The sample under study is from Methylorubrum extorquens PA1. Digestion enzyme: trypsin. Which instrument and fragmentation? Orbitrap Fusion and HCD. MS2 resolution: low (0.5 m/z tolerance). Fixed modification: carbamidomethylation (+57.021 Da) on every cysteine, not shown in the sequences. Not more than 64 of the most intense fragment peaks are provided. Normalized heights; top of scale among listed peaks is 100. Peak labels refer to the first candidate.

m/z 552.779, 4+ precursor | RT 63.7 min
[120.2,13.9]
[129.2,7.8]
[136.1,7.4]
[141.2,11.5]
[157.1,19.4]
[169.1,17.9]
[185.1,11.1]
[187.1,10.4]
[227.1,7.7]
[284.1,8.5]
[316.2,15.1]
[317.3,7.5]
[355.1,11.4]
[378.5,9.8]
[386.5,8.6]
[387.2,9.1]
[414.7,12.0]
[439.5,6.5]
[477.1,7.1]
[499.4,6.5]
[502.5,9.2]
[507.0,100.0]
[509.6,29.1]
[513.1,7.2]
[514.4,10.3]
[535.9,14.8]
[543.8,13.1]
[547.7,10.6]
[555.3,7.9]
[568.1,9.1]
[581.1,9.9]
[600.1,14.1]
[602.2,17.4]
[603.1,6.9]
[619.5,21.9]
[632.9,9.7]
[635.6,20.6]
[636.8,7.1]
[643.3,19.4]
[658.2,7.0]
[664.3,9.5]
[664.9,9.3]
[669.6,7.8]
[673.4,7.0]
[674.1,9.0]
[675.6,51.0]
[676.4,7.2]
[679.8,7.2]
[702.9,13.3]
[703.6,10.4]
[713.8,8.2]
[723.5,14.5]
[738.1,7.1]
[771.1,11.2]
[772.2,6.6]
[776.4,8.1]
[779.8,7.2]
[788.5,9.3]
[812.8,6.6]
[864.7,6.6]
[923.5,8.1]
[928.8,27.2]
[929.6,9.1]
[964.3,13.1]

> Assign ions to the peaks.
y6 = 776.4, y7 = 923.5, y8^2 = 535.9, y9^2 = 600.1, y10^2 = 664.3, y11^2 = 713.8, y12^2 = 771.1, y12^3 = 514.4, y14^3 = 581.1, y15^2 = 928.8, y15^3 = 619.5, y16^2 = 964.3, y17^3 = 675.6, b2 = 185.1, y1-18 = 129.2, y3-17 = 387.2, a2 = 157.1, b12^2 or y16^3 = 643.3, immonium F = 120.2

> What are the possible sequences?
1. LAPADAENVEKFFEENRTK - almost certain, 99%

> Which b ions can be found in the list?
b2.

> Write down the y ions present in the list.
y6, y7, y8, y9, y10, y11, y12, y14, y15, y16 and y17.

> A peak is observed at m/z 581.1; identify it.
It is y14^3 at m/z 581.1: the last 14 residues (AENVEKFFEENRTK), charge 3+.

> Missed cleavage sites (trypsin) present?
Count: 2. Location: after K11 and R17.